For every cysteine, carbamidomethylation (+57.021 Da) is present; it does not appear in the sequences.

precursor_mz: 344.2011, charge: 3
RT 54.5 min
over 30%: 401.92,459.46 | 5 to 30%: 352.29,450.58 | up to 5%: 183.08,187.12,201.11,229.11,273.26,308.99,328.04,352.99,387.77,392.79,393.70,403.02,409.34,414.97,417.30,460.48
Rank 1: LDVSAKLRE
Confidence: 99%
Modified residues: none | Molecular formula: C44H79N13O15 | Calculated monoisotopic mass: 1029.5819 Da | Intensity explained: 88% | Bond coverage: 5 of 8 | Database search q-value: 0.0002 | Protein: ATP-dependent RNA helicase dbp3 (dbp3, Q10202) | Taxon: Schizosaccharomyces pombe | Neutral mass: 1029.581 Da | Order taken from the database: S4-A5, L7-E9
Fragment annotation:
417.30 → y3
273.26 → y4 2+
352.29 → y6 2+
401.92 → y7 2+
459.46 → y8 2+
229.11 → b2
392.79 → y7-H2O 2+
201.11 → a2

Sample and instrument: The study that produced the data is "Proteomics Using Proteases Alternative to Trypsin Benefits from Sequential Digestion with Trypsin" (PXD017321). This sample is of Schizosaccharomyces pombe OY26 origin. Recorded for this sample: strain: oy26; material: whole cell lysate; extract: in-gel digest with GluC. Proteolysis was carried out with Glu-C. Instrument: LTQ Orbitrap Elite (fragmentation by CID). Fragments were measured at unit resolution, so match them within 0.5 m/z.